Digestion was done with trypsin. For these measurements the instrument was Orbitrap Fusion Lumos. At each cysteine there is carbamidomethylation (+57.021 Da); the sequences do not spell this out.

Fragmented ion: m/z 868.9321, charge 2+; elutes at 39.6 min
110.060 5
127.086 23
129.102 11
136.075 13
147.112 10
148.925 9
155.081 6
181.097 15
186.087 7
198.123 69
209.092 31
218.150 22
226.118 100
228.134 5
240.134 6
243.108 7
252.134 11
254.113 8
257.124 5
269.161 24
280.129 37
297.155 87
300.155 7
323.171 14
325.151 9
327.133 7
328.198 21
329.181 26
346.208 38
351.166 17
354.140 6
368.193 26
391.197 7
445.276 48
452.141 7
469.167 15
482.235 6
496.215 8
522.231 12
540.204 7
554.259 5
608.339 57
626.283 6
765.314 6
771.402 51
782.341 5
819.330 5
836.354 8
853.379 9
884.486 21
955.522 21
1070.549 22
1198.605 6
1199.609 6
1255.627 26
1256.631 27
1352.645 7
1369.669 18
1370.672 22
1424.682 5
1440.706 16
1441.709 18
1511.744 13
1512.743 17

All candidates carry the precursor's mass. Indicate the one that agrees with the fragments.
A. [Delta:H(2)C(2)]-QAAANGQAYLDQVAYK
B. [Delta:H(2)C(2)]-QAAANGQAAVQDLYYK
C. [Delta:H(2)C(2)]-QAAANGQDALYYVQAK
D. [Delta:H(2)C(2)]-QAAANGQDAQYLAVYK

[Delta:H(2)C(2)]-QAAANGQDALYYVQAK, candidate C.

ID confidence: fairly confident
Fragment annotation:
ion	m/z
y1	147.11
y2	218.15
y3	346.21
y4	445.28
y5	608.34
y6	771.40
y7	884.49
y8	955.52
y9	1070.55
y10	1198.61
y11	1255.63
y12	1369.67
y13	1440.71
y14	1511.74
b1	155.08
b2	226.12
b3	297.16
b4	368.19
b5	482.24
b8	782.34
b9	853.38
y1-18	129.10
y3-18	328.20
y3-17	329.18
y12-17	1352.65
b2-17	209.09
b3-17	280.13
b4-17	351.17
b6-17	522.23
b8-17	765.31
b9-17	836.35
a1	127.09
a2	198.12
a3	269.16
int(AN)	186.09
int(VQ)	228.13
int(ANG)	243.11
int(AAN)	257.12
int(DAL)	300.16
int(YY)	327.13
int(YVQ)	391.20
int(YYVQ)	554.26
imm. Y	136.08
y10+i	1199.61
y11+i	1256.63
y12+i	1370.67
y13+i	1441.71
y14+i	1512.74